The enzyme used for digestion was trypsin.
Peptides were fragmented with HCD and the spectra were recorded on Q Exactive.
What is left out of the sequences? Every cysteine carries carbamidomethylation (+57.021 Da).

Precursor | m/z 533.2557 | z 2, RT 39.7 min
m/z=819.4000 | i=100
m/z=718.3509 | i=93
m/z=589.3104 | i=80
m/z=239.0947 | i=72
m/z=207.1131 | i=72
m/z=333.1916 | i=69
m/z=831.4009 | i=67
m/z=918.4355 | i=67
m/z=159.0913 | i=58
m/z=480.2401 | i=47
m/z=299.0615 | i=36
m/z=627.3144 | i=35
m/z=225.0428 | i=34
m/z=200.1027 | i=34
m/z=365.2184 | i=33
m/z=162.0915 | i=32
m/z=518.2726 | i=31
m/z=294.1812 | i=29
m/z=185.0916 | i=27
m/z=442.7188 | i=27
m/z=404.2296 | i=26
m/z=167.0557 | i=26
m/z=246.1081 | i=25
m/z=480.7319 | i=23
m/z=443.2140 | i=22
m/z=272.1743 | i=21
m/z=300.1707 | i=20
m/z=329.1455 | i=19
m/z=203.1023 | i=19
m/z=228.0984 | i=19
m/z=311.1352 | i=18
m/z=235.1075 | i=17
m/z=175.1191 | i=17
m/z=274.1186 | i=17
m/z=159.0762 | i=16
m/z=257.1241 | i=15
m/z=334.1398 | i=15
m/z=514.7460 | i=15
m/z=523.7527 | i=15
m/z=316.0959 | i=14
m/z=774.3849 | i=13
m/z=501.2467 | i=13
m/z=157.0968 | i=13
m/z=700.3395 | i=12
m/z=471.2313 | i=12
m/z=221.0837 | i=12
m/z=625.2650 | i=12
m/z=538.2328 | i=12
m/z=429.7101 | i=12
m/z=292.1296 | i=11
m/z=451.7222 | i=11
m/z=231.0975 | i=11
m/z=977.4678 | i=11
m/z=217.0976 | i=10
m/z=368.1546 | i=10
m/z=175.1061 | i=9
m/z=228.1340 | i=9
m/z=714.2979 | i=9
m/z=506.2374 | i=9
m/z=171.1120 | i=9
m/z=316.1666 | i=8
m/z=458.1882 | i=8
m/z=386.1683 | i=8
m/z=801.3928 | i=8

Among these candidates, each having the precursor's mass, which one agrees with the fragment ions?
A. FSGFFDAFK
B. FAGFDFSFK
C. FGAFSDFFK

Candidate A, FSGFFDAFK. Compare the matched b and y ions: 9 for A, 3 for B and 3 for C.

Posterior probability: 99%
Fragment assignments: 207.1131 is a2 | 217.0976 is b2-H2O | 235.1075 is b2 | 274.1186 is b3-H2O | 292.1296 is b3 | 294.1812 is y2 | 334.1398 is int FDA | 365.2184 is y3 | 480.2401 is y4 | 627.3144 is y5 | 774.3849 is y6 | 831.4009 is y7 | 918.4355 is y8